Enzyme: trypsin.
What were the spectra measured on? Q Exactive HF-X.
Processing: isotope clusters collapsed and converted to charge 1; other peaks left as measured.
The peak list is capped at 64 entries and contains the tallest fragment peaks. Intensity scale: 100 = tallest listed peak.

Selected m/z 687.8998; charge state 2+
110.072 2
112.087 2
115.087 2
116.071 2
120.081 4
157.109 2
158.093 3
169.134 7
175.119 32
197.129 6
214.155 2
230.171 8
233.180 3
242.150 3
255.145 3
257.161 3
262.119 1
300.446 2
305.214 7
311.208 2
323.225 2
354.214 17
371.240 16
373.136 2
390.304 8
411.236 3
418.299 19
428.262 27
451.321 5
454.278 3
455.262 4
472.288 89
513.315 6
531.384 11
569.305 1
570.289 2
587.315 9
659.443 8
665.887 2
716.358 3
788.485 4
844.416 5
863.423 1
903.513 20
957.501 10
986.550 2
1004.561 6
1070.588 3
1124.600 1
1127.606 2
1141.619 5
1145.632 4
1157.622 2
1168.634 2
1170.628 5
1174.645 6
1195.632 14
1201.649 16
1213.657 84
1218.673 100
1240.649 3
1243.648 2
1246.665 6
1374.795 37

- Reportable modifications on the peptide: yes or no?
  Yes: a TMTpro tag on the N-terminus.

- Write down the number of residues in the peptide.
  It contains 9 residues.

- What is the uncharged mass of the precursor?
  The value is 1373.785 Da, the product of (m/z − 1.00728) and 2.

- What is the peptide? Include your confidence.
  * [TMTpro]-LLQEDTPVR (confident, 99%)

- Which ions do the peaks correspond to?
  112.087 [R-NH3 immonium]; 157.109 [y1-H2O+]; 158.093 [y1-NH3+]; 169.134 [PV-CO internal]; 175.119 [y1+]; 197.129 [PV internal]; 214.155 [LQ-CO internal]; 242.150 [LQ internal]; 257.161 [y2-NH3+]; 305.214 [tag ion]; 354.214 [y3-NH3+]; 371.240 [y3+]; 373.136 [QED internal]; 390.304 [a1+]; 418.299 [b1+]; 454.278 [y4-H2O+]; 455.262 [y4-NH3+]; 472.288 [y4+]; 531.384 [b2+]; 569.305 [y5-H2O+]; 570.289 [y5-NH3+]; 587.315 [y5+]; 659.443 [b3+]; 716.358 [y6+]; 788.485 [b4+]; 844.416 [y7+]; 903.513 [b5+]; 957.501 [y8+]; 986.550 [b6-H2O+]; 1004.561 [b6+]; 1374.795 [prec+]

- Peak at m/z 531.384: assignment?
  The peak at m/z 531.384 belongs to b2+, i.e. the first 2 residues (LL), charge 1+.